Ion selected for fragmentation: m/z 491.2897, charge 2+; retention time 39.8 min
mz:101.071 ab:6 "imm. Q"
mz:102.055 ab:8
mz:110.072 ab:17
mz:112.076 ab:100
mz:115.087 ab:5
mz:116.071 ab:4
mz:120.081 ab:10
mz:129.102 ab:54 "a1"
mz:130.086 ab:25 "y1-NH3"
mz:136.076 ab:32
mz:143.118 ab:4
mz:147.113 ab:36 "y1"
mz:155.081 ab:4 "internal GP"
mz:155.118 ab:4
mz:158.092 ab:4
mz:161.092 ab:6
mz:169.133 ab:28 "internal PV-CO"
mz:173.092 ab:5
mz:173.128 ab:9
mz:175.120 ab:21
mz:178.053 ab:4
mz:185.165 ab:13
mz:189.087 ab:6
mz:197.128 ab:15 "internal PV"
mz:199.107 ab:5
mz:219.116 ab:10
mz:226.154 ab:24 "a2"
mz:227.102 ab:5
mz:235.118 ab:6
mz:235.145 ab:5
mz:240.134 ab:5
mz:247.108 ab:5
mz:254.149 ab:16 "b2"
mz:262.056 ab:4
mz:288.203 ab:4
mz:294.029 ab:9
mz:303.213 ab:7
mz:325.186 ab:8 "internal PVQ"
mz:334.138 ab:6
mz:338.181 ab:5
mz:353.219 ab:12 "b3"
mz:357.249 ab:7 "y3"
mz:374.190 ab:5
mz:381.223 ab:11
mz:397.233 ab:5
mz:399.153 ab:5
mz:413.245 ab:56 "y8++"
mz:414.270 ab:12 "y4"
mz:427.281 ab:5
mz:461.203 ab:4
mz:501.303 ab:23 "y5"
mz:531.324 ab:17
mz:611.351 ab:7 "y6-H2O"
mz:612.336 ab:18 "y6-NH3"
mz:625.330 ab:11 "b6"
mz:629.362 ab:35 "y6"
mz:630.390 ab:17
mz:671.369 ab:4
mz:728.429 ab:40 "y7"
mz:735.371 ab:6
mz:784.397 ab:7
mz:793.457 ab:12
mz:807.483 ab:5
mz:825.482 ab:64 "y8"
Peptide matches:
#1 K[Formyl]PVQSGPLK (50%)
#2 [Formyl]-KPVQSGPLK (40%)
Too few site-determining ions to place the modification firmly.
Source protein: MICOS complex subunit Mic60 (Immt, Q8CAQ8)
Position in protein: 102-110
Species: Mus musculus

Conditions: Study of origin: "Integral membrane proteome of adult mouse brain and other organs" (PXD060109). In terms of species, the sample is from Mus musculus. Recorded for this sample: genotype: wild type; material: skeletal muscle; extract: integral membrane fraction (carbonate-extracted); time: adult. Digestion: trypsin.